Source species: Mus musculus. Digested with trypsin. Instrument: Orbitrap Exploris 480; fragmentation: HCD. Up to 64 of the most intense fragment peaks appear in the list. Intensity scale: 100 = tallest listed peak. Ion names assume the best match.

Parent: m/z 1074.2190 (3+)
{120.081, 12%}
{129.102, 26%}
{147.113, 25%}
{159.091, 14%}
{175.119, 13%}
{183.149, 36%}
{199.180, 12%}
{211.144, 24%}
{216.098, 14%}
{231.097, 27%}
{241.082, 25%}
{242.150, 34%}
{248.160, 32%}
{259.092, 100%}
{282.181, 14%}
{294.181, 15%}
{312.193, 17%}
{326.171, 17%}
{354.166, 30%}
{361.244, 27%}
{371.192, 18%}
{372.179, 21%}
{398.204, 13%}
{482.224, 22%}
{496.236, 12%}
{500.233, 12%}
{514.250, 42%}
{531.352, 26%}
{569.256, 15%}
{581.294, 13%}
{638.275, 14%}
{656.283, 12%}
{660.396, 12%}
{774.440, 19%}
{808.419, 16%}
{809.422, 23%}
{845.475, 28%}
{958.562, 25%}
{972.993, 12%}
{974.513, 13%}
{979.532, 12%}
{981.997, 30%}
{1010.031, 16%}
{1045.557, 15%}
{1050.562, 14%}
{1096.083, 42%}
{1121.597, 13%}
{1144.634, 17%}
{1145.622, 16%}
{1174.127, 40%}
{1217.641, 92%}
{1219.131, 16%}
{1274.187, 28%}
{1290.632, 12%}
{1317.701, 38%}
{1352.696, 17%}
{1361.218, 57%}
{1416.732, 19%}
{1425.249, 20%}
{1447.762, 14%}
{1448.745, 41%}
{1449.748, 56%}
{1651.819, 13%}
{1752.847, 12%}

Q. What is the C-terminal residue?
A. Residue: lysine (K).

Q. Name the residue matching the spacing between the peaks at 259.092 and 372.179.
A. Observed difference: 113.087. Matching residue: leucine or isoleucine (L/I). Residue mass: 113.084.

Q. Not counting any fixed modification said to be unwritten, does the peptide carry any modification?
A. The answer is no.

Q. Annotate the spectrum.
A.
147.113,y1 +K
248.160,y2 +T
361.244,y3 +I
531.352,y5 +GL
660.396,y6 +E
774.440,y7 +N
845.475,y8 +A
958.562,y9 +L
1144.634,y10 +W
974.513,y16²⁺
1010.031,y17²⁺ +A
1045.557,y18²⁺ +A
1096.083,y19²⁺ +T
1145.622,y20²⁺ +V
1174.127,y21²⁺ +G
1217.641,y22²⁺ +S
1274.187,y23²⁺ +I
1317.701,y24²⁺ +S
1361.218,y25²⁺ +S
1425.249,y26²⁺ +Q
259.092,b2 +EE
372.179,b3 +I
500.233,b4 +Q
129.102,y1-H2O
1352.696,y25-NH3²⁺
1416.732,y26-NH3²⁺
241.082,b2-H2O
354.166,b3-H2O
482.224,b4-H2O
569.256,b5-H2O
656.283,b6-H2O
231.097,a2
216.098,int. QS
242.150,int. IQ
371.192,int. EIQ
159.091,imm. W

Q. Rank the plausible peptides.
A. EEIQSSISGVTAAYNREQLWLANEGLITK (prob. 99%)

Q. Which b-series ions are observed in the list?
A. b2, b3 and b4.